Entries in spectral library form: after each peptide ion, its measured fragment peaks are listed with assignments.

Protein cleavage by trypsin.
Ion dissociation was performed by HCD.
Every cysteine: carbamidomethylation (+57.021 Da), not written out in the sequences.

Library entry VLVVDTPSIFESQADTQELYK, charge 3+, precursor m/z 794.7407
mz 101.071 | ab 27 | ion Q immonium
mz 102.055 | ab 7 | ion E immonium
mz 120.081 | ab 78 | ion F immonium
mz 129.102 | ab 21 | ion y1-H2O
mz 130.086 | ab 12 | ion y1-NH3
mz 136.076 | ab 21 | ion Y immonium
mz 147.113 | ab 30 | ion y1
mz 159.092 | ab 7
mz 167.082 | ab 7 | ion PS-H2O internal
mz 171.149 | ab 16 | ion VV-CO internal
mz 173.129 | ab 62 | ion SI-CO internal
mz 175.119 | ab 7
mz 181.061 | ab 7
mz 183.113 | ab 7 | ion SI-H2O internal
mz 185.092 | ab 11 | ion PS internal
mz 185.165 | ab 72 | ion a2
mz 199.072 | ab 8 | ion DT-H2O internal
mz 199.144 | ab 7 | ion VV internal
mz 201.123 | ab 38 | ion SI internal
mz 212.103 | ab 14 | ion TQ-H2O internal
mz 213.160 | ab 100 | ion b2
mz 213.290 | ab 58
mz 215.139 | ab 9
mz 216.098 | ab 18 | ion SQ internal
mz 217.082 | ab 8 | ion DT internal
mz 229.119 | ab 11
mz 230.113 | ab 13 | ion TQ internal
mz 231.113 | ab 8
mz 248.139 | ab 7
mz 249.124 | ab 10 | ion FE-CO internal
mz 258.108 | ab 7 | ion QE internal
mz 267.206 | ab 8
mz 276.134 | ab 6
mz 277.118 | ab 28 | ion FE internal
mz 280.165 | ab 12 | ion PSI-H2O internal
mz 298.177 | ab 7 | ion PSI internal
mz 310.176 | ab 30 | ion y2
mz 311.173 | ab 8
mz 312.228 | ab 37 | ion b3
mz 314.170 | ab 6 | ion VVD internal
mz 316.150 | ab 10 | ion VDT internal
mz 327.130 | ab 10 | ion ESQ-H2O internal
mz 329.182 | ab 27
mz 342.202 | ab 6
mz 345.141 | ab 9 | ion ESQ internal
mz 346.140 | ab 8
mz 359.156 | ab 8 | ion TQE internal
mz 375.202 | ab 8
mz 383.156 | ab 7
mz 411.297 | ab 7 | ion b4
mz 415.218 | ab 7 | ion VVDT internal
mz 423.260 | ab 15 | ion y3
mz 476.250 | ab 11
mz 496.240 | ab 8
mz 526.322 | ab 7 | ion b5
mz 528.304 | ab 10
mz 545.222 | ab 7
mz 549.303 | ab 32
mz 552.303 | ab 23 | ion y4
mz 574.287 | ab 10 | ion PSIFE internal
mz 595.309 | ab 8
mz 627.370 | ab 18 | ion b6
mz 658.304 | ab 6
mz 680.361 | ab 11 | ion y5
mz 685.318 | ab 17
mz 694.377 | ab 8
mz 709.335 | ab 7
mz 710.338 | ab 11
mz 711.335 | ab 12
mz 764.339 | ab 9
mz 781.408 | ab 30 | ion y6
mz 811.456 | ab 8 | ion b8
mz 878.373 | ab 22
mz 879.388 | ab 9
mz 896.435 | ab 56 | ion y7
mz 898.423 | ab 18
mz 906.532 | ab 12 | ion b9-H2O
mz 924.544 | ab 13 | ion b9
mz 967.473 | ab 70 | ion y8
mz 991.465 | ab 11
mz 1000.462 | ab 13
mz 1011.441 | ab 16
mz 1012.444 | ab 30
mz 1078.502 | ab 12 | ion y9-NH3
mz 1095.534 | ab 14 | ion y9
mz 1099.529 | ab 17
mz 1106.496 | ab 13
mz 1110.508 | ab 10
mz 1111.510 | ab 18
mz 1112.515 | ab 27
mz 1165.548 | ab 7 | ion y10-NH3
mz 1182.564 | ab 35 | ion y10
mz 1198.593 | ab 8
mz 1219.574 | ab 9
mz 1258.587 | ab 16
mz 1259.582 | ab 31
mz 1293.594 | ab 10 | ion y11-H2O
mz 1311.608 | ab 14 | ion y11
mz 1370.613 | ab 7
mz 1458.675 | ab 16 | ion y12
Assignment confidence: 0.99

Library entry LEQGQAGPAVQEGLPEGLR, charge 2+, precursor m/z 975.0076
mz 101.071 | ab 13 | ion Q immonium
mz 110.072 | ab 62
mz 115.087 | ab 8
mz 119.683 | ab 6
mz 120.081 | ab 8
mz 126.055 | ab 7
mz 127.087 | ab 22
mz 129.066 | ab 8
mz 129.102 | ab 25
mz 136.076 | ab 35
mz 138.055 | ab 37
mz 155.082 | ab 10
mz 168.065 | ab 10
mz 171.113 | ab 7
mz 175.119 | ab 44 | ion y1
mz 181.097 | ab 9
mz 186.087 | ab 12
mz 197.128 | ab 8
mz 199.108 | ab 8
mz 204.087 | ab 35
mz 215.139 | ab 12 | ion a2
mz 226.118 | ab 12 | ion AGP internal
mz 233.128 | ab 29
mz 237.135 | ab 6
mz 238.118 | ab 8
mz 239.114 | ab 8
mz 240.098 | ab 13
mz 242.150 | ab 6
mz 243.134 | ab 9 | ion b2
mz 257.126 | ab 6 | ion GQA internal
mz 271.974 | ab 7
mz 296.136 | ab 7
mz 297.119 | ab 25
mz 314.146 | ab 12 | ion QGQ internal
mz 323.171 | ab 21
mz 339.167 | ab 64
mz 339.200 | ab 7
mz 345.225 | ab 26 | ion y3
mz 368.155 | ab 20
mz 370.209 | ab 7
mz 371.190 | ab 9 | ion b3
mz 425.177 | ab 27
mz 428.214 | ab 8 | ion b4
mz 450.225 | ab 7
mz 452.249 | ab 12
mz 453.246 | ab 7
mz 558.326 | ab 51
mz 564.721 | ab 7
mz 571.321 | ab 93 | ion y5
mz 573.242 | ab 38
mz 584.351 | ab 33
mz 609.294 | ab 8 | ion b6-H2O
mz 610.276 | ab 7 | ion b6-NH3
mz 686.282 | ab 7
mz 686.421 | ab 7
mz 697.433 | ab 34
mz 702.282 | ab 12
mz 741.425 | ab 40 | ion y7
mz 796.504 | ab 27
mz 869.444 | ab 10
mz 870.467 | ab 27 | ion y8
mz 921.999 | ab 7
mz 933.557 | ab 20
mz 953.995 | ab 8
mz 966.508 | ab 8 | ion prec-NH3++
mz 981.380 | ab 8
mz 998.525 | ab 61 | ion y9
mz 1054.902 | ab 12
mz 1097.589 | ab 25 | ion y10
mz 1127.546 | ab 21
mz 1128.432 | ab 70
mz 1160.611 | ab 9
mz 1242.706 | ab 8
mz 1265.694 | ab 68 | ion y12
mz 1283.677 | ab 10
mz 1322.708 | ab 100 | ion y13
mz 1383.741 | ab 9
mz 1385.630 | ab 29
mz 1393.736 | ab 37 | ion y14
mz 1484.804 | ab 10
mz 1578.815 | ab 10 | ion y16
Assignment confidence: 0.99

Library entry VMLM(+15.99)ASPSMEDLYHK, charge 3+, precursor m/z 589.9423
mz 102.056 | ab 3 | ion E immonium
mz 104.053 | ab 24 | ion M immonium
mz 110.072 | ab 23 | ion H immonium
mz 110.097 | ab 7
mz 120.081 | ab 36
mz 129.103 | ab 17 | ion y1-H2O
mz 130.086 | ab 4 | ion y1-NH3
mz 136.076 | ab 13 | ion Y immonium
mz 147.113 | ab 13 | ion y1
mz 155.082 | ab 8
mz 155.118 | ab 100
mz 156.077 | ab 9
mz 157.097 | ab 14
mz 157.134 | ab 4
mz 159.077 | ab 3
mz 169.134 | ab 9
mz 172.115 | ab 3
mz 175.119 | ab 14
mz 180.102 | ab 50
mz 185.093 | ab 17
mz 191.085 | ab 11
mz 197.129 | ab 10
mz 199.181 | ab 3
mz 203.104 | ab 5
mz 203.121 | ab 91 | ion a2
mz 205.117 | ab 3
mz 217.137 | ab 22
mz 219.080 | ab 37
mz 231.117 | ab 39 | ion b2
mz 233.165 | ab 48
mz 242.114 | ab 3
mz 245.077 | ab 3
mz 245.132 | ab 11
mz 249.124 | ab 7
mz 261.127 | ab 34
mz 261.160 | ab 13
mz 266.161 | ab 23 | ion y2-H2O
mz 268.166 | ab 4
mz 270.181 | ab 11
mz 277.118 | ab 4
mz 284.153 | ab 3
mz 284.172 | ab 33 | ion y2
mz 288.203 | ab 4
mz 290.116 | ab 3
mz 301.129 | ab 13
mz 303.685 | ab 9
mz 306.112 | ab 10 | ion M(+15.99)AS internal
mz 332.164 | ab 16 | ion LM(+15.99)A internal
mz 337.151 | ab 10
mz 344.200 | ab 9 | ion b3
mz 392.168 | ab 9 | ion MLM(+15.99) internal
mz 393.692 | ab 7 | ion y6-H2O++
mz 394.171 | ab 4
mz 401.186 | ab 3
mz 401.288 | ab 9
mz 419.197 | ab 9 | ion LM(+15.99)AS internal
mz 429.223 | ab 3 | ion y3-H2O
mz 445.176 | ab 3 | ion PSME internal
mz 447.236 | ab 19 | ion y3
mz 463.205 | ab 10 | ion MLM(+15.99)A internal
mz 491.235 | ab 4 | ion b4
mz 529.240 | ab 3 | ion DLYH internal
mz 538.281 | ab 3
mz 551.255 | ab 4 | ion y9-H2O++
mz 560.204 | ab 7 | ion PSMED internal
mz 560.261 | ab 28 | ion y9++
mz 560.319 | ab 21 | ion y4
mz 562.271 | ab 4 | ion b5
mz 568.260 | ab 14
mz 579.291 | ab 3
mz 597.295 | ab 3
mz 603.777 | ab 8 | ion y10++
mz 630.289 | ab 4 | ion y11-H2O++
mz 630.355 | ab 3
mz 631.294 | ab 6 | ion b6-H2O
mz 645.292 | ab 4
mz 673.287 | ab 3 | ion PSMEDL internal
mz 675.346 | ab 26 | ion y5
mz 679.856 | ab 3
mz 737.366 | ab 7
mz 742.357 | ab 3
mz 743.360 | ab 4
mz 757.395 | ab 4
mz 769.365 | ab 4
mz 786.376 | ab 9 | ion y6-H2O
mz 788.426 | ab 37
mz 793.386 | ab 3
mz 804.390 | ab 24 | ion y6
mz 899.460 | ab 10
mz 917.470 | ab 48
mz 935.429 | ab 16 | ion y7
mz 973.404 | ab 4
mz 991.417 | ab 3
mz 1004.447 | ab 7 | ion y8-H2O
mz 1022.461 | ab 20 | ion y8
mz 1064.536 | ab 13
mz 1101.500 | ab 8 | ion y9-H2O
mz 1119.516 | ab 53 | ion y9
mz 1206.541 | ab 13 | ion y10
mz 1277.587 | ab 17 | ion y11
Assignment confidence: 0.99